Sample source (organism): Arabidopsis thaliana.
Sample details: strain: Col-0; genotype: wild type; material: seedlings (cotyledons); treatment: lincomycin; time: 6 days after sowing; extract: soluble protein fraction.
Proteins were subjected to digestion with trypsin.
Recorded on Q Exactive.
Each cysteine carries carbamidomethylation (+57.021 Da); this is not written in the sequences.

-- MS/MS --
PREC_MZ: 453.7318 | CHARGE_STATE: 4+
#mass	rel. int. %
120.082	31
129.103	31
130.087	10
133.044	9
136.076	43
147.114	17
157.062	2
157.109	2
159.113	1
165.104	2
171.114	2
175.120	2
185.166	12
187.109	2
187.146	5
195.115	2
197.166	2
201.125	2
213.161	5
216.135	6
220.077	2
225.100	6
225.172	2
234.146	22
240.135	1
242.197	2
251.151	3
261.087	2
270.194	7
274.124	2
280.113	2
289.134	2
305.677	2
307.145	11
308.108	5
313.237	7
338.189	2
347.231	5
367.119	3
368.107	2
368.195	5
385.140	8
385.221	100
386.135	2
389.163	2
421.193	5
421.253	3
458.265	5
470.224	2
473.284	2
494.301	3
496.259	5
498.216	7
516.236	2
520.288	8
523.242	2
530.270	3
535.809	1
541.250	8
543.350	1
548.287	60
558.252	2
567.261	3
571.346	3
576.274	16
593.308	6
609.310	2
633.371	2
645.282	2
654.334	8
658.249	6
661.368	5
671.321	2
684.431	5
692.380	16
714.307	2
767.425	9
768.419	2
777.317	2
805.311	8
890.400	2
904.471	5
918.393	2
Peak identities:
120.082  Imm-F
129.103  y1-H2O
130.087  y1-NH3
133.044  Imm-C(cam)
136.076  Imm-Y
147.114  y1
201.125  internal LS
216.135  y2-H2O
225.100  internal SH
234.146  y2
242.197  a2
251.151  internal HL
270.194  b2
274.124  internal LC
280.113  internal CF-CO
308.108  internal CF
347.231  y3
368.195  b3-NH3
385.221  b3
421.193  internal LCF
494.301  y4
496.259  y8²⁺
498.216  internal LCSH
520.288  a4
530.270  b4-H2O
548.287  b4
558.252  internal HLCF
567.261  y9-H2O²⁺
576.274  y9²⁺
633.371  a5
654.334  y5
661.368  b5
767.425  y6
904.471  y7
Call: RIDYLCSHLCFLSK 0.99
Elemental formula: C80H126N22O22S2 | Calculated monoisotopic mass: 1810.8858 Da | Explained intensity: 72% | Bond coverage: 12 of 13 | Observed mass: 1810.898 Da | Order not fixed by the main ion series: R1-I2